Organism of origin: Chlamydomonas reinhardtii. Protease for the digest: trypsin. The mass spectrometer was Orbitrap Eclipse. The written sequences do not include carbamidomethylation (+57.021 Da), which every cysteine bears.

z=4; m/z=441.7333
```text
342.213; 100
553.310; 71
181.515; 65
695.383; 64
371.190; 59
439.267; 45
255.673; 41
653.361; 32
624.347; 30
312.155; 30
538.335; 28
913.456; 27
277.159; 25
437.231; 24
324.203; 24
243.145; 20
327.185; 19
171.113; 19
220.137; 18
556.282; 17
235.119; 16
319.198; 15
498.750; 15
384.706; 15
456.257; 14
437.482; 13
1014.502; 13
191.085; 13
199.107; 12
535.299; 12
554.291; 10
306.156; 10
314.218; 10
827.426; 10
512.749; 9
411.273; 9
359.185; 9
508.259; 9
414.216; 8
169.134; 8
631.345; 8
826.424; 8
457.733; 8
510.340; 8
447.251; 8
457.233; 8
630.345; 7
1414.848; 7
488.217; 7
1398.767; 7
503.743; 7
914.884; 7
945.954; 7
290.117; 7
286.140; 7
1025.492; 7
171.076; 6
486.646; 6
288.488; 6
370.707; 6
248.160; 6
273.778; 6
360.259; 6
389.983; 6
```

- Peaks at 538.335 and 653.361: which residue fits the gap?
  Spacing 115.026 -> aspartate (D), residue mass 115.027.

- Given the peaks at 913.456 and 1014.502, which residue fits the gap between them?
  The distance between the peaks is 101.046, which fits the residue mass of threonine (T), 101.048.

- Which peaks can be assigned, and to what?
    342.213 b(4)+
  553.310 y(5)+
  695.383 y(7)+
  371.190 y(11)+++
  439.267 b(5)+
  653.361 b(7)+
  624.347 y(6)+
  312.155 internal PVD
  538.335 b(6)+
  913.456 y(9)+
  277.159 y(5)++
  437.231 parent-H2O++++
  324.203 b(4)-H2O+
  243.145 b(3)+
  327.185 b(7)++
  171.113 internal PT-CO
  220.137 b(5)++
  556.282 y(11)++
  235.119 internal PH
  319.198 y(3)+
  498.750 y(10)-H2O++
  456.257 y(4)+
  437.482 parent-H2O++++ M+1
  1014.502 y(10)+
  199.107 internal PT
  535.299 y(5)-H2O+
  306.156 internal APH
  314.218 a(4)+
  411.273 a(5)+
  826.424 y(8)+
  457.733 y(9)++ M+1
  510.340 a(6)+
  457.233 y(9)++
  488.217 internal PTSMA
  290.117 internal SMA
  286.140 internal PTS
  248.160 y(2)+

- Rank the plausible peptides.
  GGKVPVDPTSMAAPHATK (firm)

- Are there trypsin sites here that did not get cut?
  missed=1; after K3.

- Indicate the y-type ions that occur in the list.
  y2, y3, y4, y5, y6, y7, y8, y9, y10 and y11.

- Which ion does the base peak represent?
  You are looking at b(4)+ at m/z 342.213, which corresponds to the first 4 residues (GGKV), charge 1+.